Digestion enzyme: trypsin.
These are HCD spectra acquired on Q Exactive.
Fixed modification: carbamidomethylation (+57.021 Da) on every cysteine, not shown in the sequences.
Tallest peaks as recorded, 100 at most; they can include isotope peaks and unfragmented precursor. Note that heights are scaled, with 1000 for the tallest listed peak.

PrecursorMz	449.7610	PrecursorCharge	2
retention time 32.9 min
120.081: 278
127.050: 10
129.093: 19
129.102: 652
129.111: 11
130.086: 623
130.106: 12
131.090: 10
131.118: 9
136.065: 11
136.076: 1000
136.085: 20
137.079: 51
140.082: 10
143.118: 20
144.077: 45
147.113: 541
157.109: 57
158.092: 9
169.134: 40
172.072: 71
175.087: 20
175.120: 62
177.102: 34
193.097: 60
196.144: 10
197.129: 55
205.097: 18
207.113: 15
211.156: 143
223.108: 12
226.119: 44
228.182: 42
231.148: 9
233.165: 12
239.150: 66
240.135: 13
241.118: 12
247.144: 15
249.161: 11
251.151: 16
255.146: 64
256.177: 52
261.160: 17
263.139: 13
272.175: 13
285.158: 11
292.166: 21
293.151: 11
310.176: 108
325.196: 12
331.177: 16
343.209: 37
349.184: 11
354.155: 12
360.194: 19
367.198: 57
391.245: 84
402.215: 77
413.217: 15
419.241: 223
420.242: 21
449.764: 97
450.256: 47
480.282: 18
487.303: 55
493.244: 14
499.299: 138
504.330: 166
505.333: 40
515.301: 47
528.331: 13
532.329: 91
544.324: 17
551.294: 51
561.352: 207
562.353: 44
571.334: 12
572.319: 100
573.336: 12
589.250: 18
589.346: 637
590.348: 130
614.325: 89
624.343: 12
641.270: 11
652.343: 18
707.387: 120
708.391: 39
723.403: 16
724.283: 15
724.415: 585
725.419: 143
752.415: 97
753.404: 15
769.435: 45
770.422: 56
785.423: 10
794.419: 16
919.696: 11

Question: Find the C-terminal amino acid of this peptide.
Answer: K, that is, lysine.

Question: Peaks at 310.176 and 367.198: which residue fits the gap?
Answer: They sit 57.022 apart, and that matches glycine (G) (residue mass 57.021).

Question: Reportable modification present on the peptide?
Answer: None to report.

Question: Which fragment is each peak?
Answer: 129.10 = y1-H2O, 130.09 = y1-NH3, 130.11 = y1-H2O 13C, 131.09 = y1-NH3 13C, 136.08 = imm. Y, 137.08 = imm. Y 13C, 147.11 = y1, 228.18 = a2, 239.15 = b2-NH3, 256.18 = b2, 263.14 = internal VY, 292.17 = y2-H2O, 293.15 = y2-NH3, 310.18 = y2, 349.18 = y3-H2O, 367.20 = y3, 391.25 = a3, 402.22 = b3-NH3, 419.24 = b3, 420.24 = b3 13C, 449.76 = precursor 2+, 480.28 = y4, 504.33 = a4, 505.33 = a4 13C, 515.30 = b4-NH3, 532.33 = b4, 561.35 = a5, 562.35 = a5 13C, 571.33 = b5-H2O, 572.32 = b5-NH3, 589.35 = b5, 590.35 = b5 13C, 724.42 = a6, 725.42 = a6 13C, 752.42 = b6

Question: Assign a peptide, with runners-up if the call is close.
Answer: RVYLGYK
Est. probability: 0.99

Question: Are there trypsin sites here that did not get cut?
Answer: Yes, 1: after R1.

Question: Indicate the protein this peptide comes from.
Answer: Small ribosomal subunit protein uS8 (rpsH, Q73PL8), residues 86 to 92.

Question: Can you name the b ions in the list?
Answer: b2, b3, b4, b5 and b6.

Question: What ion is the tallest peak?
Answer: At m/z 136.076: imm. Y, corresponding to the immonium ion of tyrosine.